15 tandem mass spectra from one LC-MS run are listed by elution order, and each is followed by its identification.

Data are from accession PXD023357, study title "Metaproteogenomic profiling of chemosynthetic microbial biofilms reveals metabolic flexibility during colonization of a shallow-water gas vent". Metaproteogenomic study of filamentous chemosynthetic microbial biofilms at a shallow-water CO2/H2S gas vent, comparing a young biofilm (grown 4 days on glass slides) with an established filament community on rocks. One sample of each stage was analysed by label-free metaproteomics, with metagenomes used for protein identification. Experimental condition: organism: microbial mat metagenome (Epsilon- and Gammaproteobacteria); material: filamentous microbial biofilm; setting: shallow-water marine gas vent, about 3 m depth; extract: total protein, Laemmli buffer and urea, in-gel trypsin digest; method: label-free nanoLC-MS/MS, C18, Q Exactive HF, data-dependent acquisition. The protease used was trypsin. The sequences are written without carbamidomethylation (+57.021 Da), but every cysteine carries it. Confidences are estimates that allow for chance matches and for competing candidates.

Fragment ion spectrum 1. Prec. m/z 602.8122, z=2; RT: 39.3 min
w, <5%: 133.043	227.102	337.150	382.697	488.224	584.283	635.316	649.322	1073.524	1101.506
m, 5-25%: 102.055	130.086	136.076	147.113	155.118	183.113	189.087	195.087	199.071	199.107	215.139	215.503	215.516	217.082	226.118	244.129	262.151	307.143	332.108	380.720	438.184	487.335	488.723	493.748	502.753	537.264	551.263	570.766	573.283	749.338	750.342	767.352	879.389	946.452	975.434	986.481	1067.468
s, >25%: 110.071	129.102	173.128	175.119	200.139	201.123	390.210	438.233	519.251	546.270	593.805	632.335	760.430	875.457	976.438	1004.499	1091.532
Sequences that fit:
1. LSEDKLEQSR, 99%
Fragment matches: imm. E at 102.055 | a2 at 173.128 | y1 at 175.119 | b2-H2O at 183.113 | int. SE-CO at 189.087 | int. SE-H2O at 199.071 | b2 at 201.123 | int. SE at 217.082 | int. DK at 244.129 | y2 at 262.151 | int. SED at 332.108 | y6++ at 380.720 | y3 at 390.210 | y7++ at 438.233 | y8-H2O++ at 493.748 | y8++ at 502.753 | y4 at 519.251 | y9-H2O++ at 537.264 | y9++ at 546.270 | b5 at 573.283 | p-H2O++ at 593.805 | y5 at 632.335 | y6 at 760.430 | y7 at 875.457 | y8-H2O at 986.481 | y8 at 1004.499 | y9-H2O at 1073.524 | y9 at 1091.532

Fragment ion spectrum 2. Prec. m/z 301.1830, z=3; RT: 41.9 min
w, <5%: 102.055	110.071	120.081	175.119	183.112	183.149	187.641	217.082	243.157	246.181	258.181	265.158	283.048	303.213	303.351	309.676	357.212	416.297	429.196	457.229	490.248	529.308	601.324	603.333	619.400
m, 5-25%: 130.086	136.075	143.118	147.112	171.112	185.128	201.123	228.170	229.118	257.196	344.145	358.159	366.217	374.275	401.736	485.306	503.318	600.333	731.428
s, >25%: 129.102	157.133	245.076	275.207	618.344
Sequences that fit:
1. AVIDEVKK, 99%
Fragment matches: imm. E at 102.055 | y1-H2O at 129.102 | y1-NH3 at 130.086 | a2 at 143.118 | y1 at 147.112 | b2 at 171.112 | y3++ at 187.641 | int. ID-CO at 201.123 | int. DE-CO at 217.082 | int. VK at 228.170 | int. ID at 229.118 | y4-H2O++ at 243.157 | int. DE at 245.076 | y2-H2O at 257.196 | y2-NH3 at 258.181 | y2 at 275.207 | y5++ at 309.676 | int. DEV at 344.145 | y6-H2O++ at 357.212 | int. IDE at 358.159 | y6++ at 366.217 | y3 at 374.275 | int. VIDE at 457.229 | y4-H2O at 485.306 | y4 at 503.318 | y5-H2O at 600.333 | y5 at 618.344 | y6 at 731.428

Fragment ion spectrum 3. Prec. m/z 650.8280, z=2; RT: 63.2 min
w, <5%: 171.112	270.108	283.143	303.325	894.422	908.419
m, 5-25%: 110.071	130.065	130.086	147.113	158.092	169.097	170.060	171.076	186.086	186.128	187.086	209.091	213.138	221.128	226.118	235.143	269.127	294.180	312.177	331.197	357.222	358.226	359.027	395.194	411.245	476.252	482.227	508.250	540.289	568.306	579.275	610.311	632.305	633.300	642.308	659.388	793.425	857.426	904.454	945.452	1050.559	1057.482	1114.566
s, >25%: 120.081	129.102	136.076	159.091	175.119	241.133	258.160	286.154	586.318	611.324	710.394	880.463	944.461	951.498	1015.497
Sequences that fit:
1. WVASM[+15.9949]VAEVHR, 99%
Fragment matches: imm. H at 110.071 | y1-NH3 at 158.092 | imm. W at 159.091 | int. VA at 171.112 | y1 at 175.119 | a2 at 258.160 | b2 at 286.154 | y2 at 312.177 | y3 at 411.245 | y9-CH4SO++ at 476.252 | y9++ at 508.250 | y4 at 540.289 | y5 at 611.324 | p-NH3++ at 642.308 | y6 at 710.394 | y7-CH4SO at 793.425 | y7 at 857.426 | y8-CH4SO at 880.463 | y8 at 944.461 | y9-CH4SO at 951.498 | y9 at 1015.497 | y10 at 1114.566

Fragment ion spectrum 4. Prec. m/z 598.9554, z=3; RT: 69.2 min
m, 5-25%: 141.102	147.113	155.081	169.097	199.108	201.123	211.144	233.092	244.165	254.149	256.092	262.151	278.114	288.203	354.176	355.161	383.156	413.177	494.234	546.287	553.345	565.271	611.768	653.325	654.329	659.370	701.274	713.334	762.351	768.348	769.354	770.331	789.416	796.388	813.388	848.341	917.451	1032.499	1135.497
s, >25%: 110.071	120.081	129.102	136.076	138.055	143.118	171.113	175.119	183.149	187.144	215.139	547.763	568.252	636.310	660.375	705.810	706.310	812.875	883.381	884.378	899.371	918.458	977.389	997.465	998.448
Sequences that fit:
1. GITISTSHVEYESDTR, 99%
Fragment matches: imm. H at 110.071 | imm. Y at 136.076 | a2 at 143.118 | b2 at 171.113 | y1 at 175.119 | a3 at 244.165 | b3-H2O at 254.149 | int. STSH at 413.177 | y9++ at 568.252 | y10++ at 611.768 | y12++ at 705.810 | y12++ iso1 at 706.310 | y13++ at 762.351 | y6 at 770.331 | y14++ at 812.875 | y7 at 899.371 | y8 at 998.448 | y9 at 1135.497

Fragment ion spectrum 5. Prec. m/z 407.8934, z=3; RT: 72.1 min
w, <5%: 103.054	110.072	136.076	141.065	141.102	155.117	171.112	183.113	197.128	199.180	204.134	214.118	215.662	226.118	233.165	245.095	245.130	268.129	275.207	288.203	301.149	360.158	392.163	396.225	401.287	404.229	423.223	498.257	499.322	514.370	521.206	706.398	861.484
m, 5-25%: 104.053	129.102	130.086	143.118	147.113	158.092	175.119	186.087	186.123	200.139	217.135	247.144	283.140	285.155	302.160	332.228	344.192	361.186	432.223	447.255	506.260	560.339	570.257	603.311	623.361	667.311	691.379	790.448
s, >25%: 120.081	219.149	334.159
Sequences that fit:
1. FVNAVMLDGKK, 99%
Fragment matches: imm. M at 104.053 | imm. F at 120.081 | y1-H2O at 129.102 | y1-NH3 at 130.086 | int. AV-CO at 143.118 | y1 at 147.113 | int. NA-CO at 158.092 | int. AV at 171.112 | int. NA at 186.087 | int. GK at 186.123 | int. VN at 214.118 | int. ML-CO at 217.135 | a2 at 219.149 | int. ML at 245.130 | b2 at 247.144 | y2 at 275.207 | int. VNA at 285.155 | int. DGK at 301.149 | y3 at 332.228 | int. MLD at 360.158 | b3 at 361.186 | a4 at 404.229 | b4 at 432.223 | y4 at 447.255 | y5 at 560.339 | y6 at 691.379 | y7 at 790.448 | y8 at 861.484

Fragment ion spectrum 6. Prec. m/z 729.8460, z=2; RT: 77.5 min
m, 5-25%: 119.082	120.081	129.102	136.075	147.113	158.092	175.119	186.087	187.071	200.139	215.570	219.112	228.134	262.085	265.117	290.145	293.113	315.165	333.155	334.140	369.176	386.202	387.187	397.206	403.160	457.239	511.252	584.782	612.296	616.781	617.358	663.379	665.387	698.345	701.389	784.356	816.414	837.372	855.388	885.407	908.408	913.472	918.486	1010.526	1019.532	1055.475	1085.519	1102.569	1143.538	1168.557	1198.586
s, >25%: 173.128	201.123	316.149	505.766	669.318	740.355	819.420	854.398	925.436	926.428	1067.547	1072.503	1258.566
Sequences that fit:
1. YEM[+15.9949]TVSDEIISR, 90%
Fragment matches: imm. Y at 136.075 | y1-NH3 at 158.092 | y1 at 175.119 | a2 at 265.117 | b2 at 293.113 | y5 at 617.358 | y7 at 819.420 | y8 at 918.486 | y9 at 1019.532 | y10-CH4SO at 1102.569

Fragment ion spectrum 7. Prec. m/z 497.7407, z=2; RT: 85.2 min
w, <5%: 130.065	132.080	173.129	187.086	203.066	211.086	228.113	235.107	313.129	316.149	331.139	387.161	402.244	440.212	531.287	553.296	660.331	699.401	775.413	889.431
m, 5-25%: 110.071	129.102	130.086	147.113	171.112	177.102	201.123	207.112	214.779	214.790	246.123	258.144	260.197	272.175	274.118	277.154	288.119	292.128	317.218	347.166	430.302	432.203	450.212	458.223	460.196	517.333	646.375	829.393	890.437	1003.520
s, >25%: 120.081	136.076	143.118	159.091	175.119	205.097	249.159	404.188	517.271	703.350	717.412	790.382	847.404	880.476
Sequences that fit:
1. FGSWIGGDR, 99%
Fragment matches: imm. F at 120.081 | int. IG-CO at 143.118 | imm. W at 159.091 | int. IG at 171.112 | y1 at 175.119 | a2 at 177.102 | b2-H2O at 187.086 | b2 at 205.097 | b3-H2O at 274.118 | b3 at 292.128 | int. GSW-H2O at 313.129 | int. GSW at 331.139 | y3 at 347.166 | y4-NH3 at 387.161 | y4 at 404.188 | b4-H2O at 460.196 | y5 at 517.271 | y6 at 703.350 | y7 at 790.382 | y8-H2O at 829.393 | y8 at 847.404

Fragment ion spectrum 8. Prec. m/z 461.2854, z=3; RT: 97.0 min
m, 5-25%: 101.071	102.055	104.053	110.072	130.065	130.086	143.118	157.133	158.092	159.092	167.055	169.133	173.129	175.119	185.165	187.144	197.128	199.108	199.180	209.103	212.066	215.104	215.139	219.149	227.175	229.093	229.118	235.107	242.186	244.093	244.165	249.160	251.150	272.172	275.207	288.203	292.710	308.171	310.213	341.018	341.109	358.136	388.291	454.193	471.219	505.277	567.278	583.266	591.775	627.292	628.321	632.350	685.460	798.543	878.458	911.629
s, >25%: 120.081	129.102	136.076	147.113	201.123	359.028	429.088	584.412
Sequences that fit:
1. NNEIIITPVLKK, 99%
Fragment matches: imm. E at 102.055 | y1-H2O at 129.102 | y1-NH3 at 130.086 | y1 at 147.113 | b2-NH3 at 212.066 | b2 at 229.093 | y2 at 275.207 | y5++ at 292.710 | int. PVL at 310.213 | b3-NH3 at 341.109 | b3 at 358.136 | y3 at 388.291 | b4-NH3 at 454.193 | b4 at 471.219 | b5-NH3 at 567.278 | y5 at 584.412 | y6 at 685.460 | y7 at 798.543 | b8-NH3 at 878.458 | y8 at 911.629

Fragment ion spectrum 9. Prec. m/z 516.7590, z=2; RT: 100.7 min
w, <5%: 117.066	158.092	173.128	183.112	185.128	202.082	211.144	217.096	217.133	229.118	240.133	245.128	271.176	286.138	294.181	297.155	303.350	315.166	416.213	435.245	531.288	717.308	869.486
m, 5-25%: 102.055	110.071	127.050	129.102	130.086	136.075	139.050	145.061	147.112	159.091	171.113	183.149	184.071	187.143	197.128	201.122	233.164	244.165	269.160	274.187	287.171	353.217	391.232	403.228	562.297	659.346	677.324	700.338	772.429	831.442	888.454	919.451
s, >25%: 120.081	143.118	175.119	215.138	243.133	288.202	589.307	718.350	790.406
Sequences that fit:
1. GSGIEWDLR, 98%
Fragment matches: imm. E at 102.055 | a2 at 117.066 | b2-H2O at 127.050 | int. GI-CO at 143.118 | b2 at 145.061 | y1-NH3 at 158.092 | imm. W at 159.091 | int. GI at 171.113 | y1 at 175.119 | b3-H2O at 184.071 | int. DL-CO at 201.122 | b3 at 202.082 | int. IE-CO at 215.138 | int. DL at 229.118 | int. IE at 243.133 | y2-NH3 at 271.176 | a4 at 287.171 | y2 at 288.202 | b4-H2O at 297.155 | b4 at 315.166 | y3 at 403.228 | y4 at 589.307 | y5-H2O at 700.338 | y5 at 718.350 | y7 at 888.454

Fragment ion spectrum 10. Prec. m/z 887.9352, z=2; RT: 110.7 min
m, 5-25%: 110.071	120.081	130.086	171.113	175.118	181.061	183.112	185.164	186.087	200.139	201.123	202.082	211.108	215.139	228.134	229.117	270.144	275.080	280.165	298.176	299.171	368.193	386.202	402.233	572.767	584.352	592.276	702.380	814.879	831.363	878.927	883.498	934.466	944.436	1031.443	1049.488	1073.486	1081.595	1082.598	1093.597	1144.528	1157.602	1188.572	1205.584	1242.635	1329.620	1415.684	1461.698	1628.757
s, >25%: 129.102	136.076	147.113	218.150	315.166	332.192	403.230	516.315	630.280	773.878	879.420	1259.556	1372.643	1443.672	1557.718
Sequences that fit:
1. LDAMRDELEADLANAK, 99%
Fragment matches: y1-H2O at 129.102 | y1-NH3 at 130.086 | y1 at 147.113 | int. AN at 186.087 | y2-H2O at 200.139 | a2 at 201.123 | b2-H2O at 211.108 | y2 at 218.150 | b2 at 229.117 | int. LAN at 299.171 | y3-NH3 at 315.166 | y3 at 332.192 | y4-NH3 at 386.202 | y4 at 403.230 | y5 at 516.315 | b10++ at 572.767 | b11++ at 630.280 | y7 at 702.380 | y14++ at 773.878 | b15++ at 814.879 | b7 at 831.363 | p-H2O++ at 878.927 | p-NH3++ at 879.420 | b9 at 1073.486 | b10 at 1144.528 | y11 at 1188.572 | b11 at 1259.556 | b12 at 1372.643 | a13 at 1415.684 | b13 at 1443.672 | b14 at 1557.718 | b15 at 1628.757

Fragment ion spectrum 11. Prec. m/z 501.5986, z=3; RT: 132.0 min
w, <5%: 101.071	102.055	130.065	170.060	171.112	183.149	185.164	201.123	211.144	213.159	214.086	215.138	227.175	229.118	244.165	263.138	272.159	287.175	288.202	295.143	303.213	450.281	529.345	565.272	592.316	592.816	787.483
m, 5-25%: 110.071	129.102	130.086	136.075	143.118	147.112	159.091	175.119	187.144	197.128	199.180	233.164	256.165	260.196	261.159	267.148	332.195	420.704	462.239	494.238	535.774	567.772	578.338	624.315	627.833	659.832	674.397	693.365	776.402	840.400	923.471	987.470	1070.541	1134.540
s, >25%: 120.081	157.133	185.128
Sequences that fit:
1. ALALFFM[+15.9949]DQFRK, 99%
Fragment matches: imm. Q at 101.071 | imm. F at 120.081 | y1-H2O at 129.102 | y1-NH3 at 130.086 | y1 at 147.112 | a2 at 157.133 | b2 at 185.128 | int. LF-CO at 233.164 | b3 at 256.165 | int. LF at 261.159 | int. FF-CO at 267.148 | int. FF at 295.143 | y2 at 303.213 | int. ALF at 332.195 | y6++ at 420.704 | y3 at 450.281 | y7-CH4SO++ at 462.239 | y7++ at 494.238 | y8-CH4SO++ at 535.774 | y8++ at 567.772 | y4 at 578.338 | y9-CH4SO++ at 592.316 | y9-CH4SO++ iso1 at 592.816 | y9++ at 624.315 | y10-CH4SO++ at 627.833 | y10++ at 659.832 | y5 at 693.365 | y6-CH4SO at 776.402 | y6 at 840.400 | y7-CH4SO at 923.471 | y7 at 987.470 | y8-CH4SO at 1070.541 | y8 at 1134.540

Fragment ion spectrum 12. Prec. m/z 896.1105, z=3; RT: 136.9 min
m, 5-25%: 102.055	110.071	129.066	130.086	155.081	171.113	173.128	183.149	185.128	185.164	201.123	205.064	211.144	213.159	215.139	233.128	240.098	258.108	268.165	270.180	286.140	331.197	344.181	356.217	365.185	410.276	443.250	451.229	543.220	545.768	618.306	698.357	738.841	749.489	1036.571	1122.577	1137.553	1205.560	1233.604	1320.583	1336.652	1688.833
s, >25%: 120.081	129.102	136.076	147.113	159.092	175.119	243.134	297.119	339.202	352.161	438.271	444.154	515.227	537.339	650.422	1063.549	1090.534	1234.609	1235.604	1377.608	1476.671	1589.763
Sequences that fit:
1. EQGM[+15.9949]VPGLAVVIVGDDPASHAYVSMK, 90%
Fragment matches: a1 at 102.055 | imm. H at 110.071 | y1-H2O at 129.102 | y1-NH3 at 130.086 | imm. Y at 136.076 | y1 at 147.113 | int. PG at 155.081 | int. GL at 171.113 | int. LA at 185.128 | int. VI-CO at 185.164 | int. GM[+15.9949] at 205.064 | int. VI at 213.159 | b2-H2O at 240.098 | b2 at 258.108 | int. PGL at 268.165 | int. AVV at 270.180 | b3-H2O at 297.119 | int. PGLA at 339.202 | y3 at 365.185 | int. PGLAV at 438.271 | b4-H2O at 444.154 | int. PGLAVV at 537.339 | b5-H2O at 543.220 | y10++ at 545.768 | y6 at 698.357 | y14++ at 738.841 | y21++ at 1063.549 | y10 at 1090.534 | y11 at 1205.560 | y12 at 1320.583 | y13 at 1377.608 | y14 at 1476.671 | y15 at 1589.763 | y16 at 1688.833

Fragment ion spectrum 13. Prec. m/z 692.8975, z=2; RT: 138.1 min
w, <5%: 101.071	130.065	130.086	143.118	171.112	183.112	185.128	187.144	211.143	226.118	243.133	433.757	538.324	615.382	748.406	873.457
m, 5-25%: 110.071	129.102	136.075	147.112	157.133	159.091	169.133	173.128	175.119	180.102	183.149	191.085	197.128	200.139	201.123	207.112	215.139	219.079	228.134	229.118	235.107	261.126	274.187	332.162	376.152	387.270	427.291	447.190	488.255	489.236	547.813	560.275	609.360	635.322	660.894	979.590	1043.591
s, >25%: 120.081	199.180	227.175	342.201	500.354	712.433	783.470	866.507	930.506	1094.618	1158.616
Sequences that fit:
1. LLDLM[+15.9949]APDIIVR, 99%
Fragment matches: y1 at 175.119 | int. M[+15.9949]A-CO at 191.085 | a2 at 199.180 | int. LD-CO at 201.123 | int. M[+15.9949]A at 219.079 | b2 at 227.175 | int. LD at 229.118 | int. LM[+15.9949] at 261.126 | y2 at 274.187 | int. LM[+15.9949]A at 332.162 | b3 at 342.201 | int. DLM[+15.9949] at 376.152 | y3 at 387.270 | int. DLM[+15.9949]A at 447.190 | int. LDLM[+15.9949] at 489.236 | y4 at 500.354 | b5-CH4SO at 538.324 | b6-CH4SO at 609.360 | y5 at 615.382 | p-CH4SO++ at 660.894 | y6 at 712.433 | y7 at 783.470 | y8-CH4SO at 866.507 | y8 at 930.506 | y9-CH4SO at 979.590 | y9 at 1043.591 | y10-CH4SO at 1094.618 | y10 at 1158.616

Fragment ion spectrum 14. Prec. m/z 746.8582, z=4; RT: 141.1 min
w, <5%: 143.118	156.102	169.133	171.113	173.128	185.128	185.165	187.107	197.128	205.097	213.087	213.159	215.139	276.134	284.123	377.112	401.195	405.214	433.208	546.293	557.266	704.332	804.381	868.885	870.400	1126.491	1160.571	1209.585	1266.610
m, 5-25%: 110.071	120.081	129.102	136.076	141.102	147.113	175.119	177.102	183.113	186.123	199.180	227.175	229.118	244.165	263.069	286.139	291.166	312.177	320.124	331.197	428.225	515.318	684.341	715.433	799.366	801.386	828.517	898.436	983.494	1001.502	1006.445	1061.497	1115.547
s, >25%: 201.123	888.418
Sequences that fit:
1. DLGFDLLVHSNPEGIDM[+15.9949]NISPFEHGSK, 90%
Fragment matches: imm. H at 110.071 | imm. F at 120.081 | y1-H2O at 129.102 | int. LG-CO at 143.118 | y1 at 147.113 | int. LG at 171.113 | int. GF-CO at 177.102 | int. LV-CO at 185.165 | int. LL-CO at 199.180 | a2 at 201.123 | int. GF at 205.097 | int. LV at 213.159 | int. LL at 227.175 | b2 at 229.118 | int. DM[+15.9949] at 263.069 | int. PEG at 284.123 | b3 at 286.139 | y3 at 291.166 | int. GFD at 320.124 | int. DM[+15.9949]N at 377.112 | y7++ at 401.195 | a4 at 405.214 | y4 at 428.225 | b4 at 433.208 | y5 at 557.266 | y6 at 704.332 | y7 at 801.386 | y8 at 888.418 | y9-H2O at 983.494 | y9 at 1001.502 | y10 at 1115.547

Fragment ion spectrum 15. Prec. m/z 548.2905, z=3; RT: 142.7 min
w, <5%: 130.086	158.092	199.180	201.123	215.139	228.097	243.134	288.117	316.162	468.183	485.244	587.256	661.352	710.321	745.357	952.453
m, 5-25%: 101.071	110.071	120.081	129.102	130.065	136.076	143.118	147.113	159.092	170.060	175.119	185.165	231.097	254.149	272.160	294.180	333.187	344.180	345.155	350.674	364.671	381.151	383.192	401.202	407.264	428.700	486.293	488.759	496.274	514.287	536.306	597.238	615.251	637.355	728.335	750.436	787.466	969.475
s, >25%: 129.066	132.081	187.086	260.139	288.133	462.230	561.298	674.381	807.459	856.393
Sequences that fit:
1. DQHSFLQLIVEGTR, 99%
Fragment matches: imm. Q at 101.071 | imm. H at 110.071 | imm. F at 120.081 | y1-NH3 at 158.092 | y1 at 175.119 | int. EGT at 288.117 | y3-NH3 at 316.162 | y3 at 333.187 | b6++ at 364.671 | b3 at 381.151 | b7++ at 428.700 | y4 at 462.230 | b4 at 468.183 | b8++ at 485.244 | y5 at 561.298 | a5 at 587.256 | b5-H2O at 597.238 | b5 at 615.251 | y6 at 674.381 | b6-H2O at 710.321 | b6 at 728.335 | y7 at 787.466 | b7 at 856.393 | b8-NH3 at 952.453 | b8 at 969.475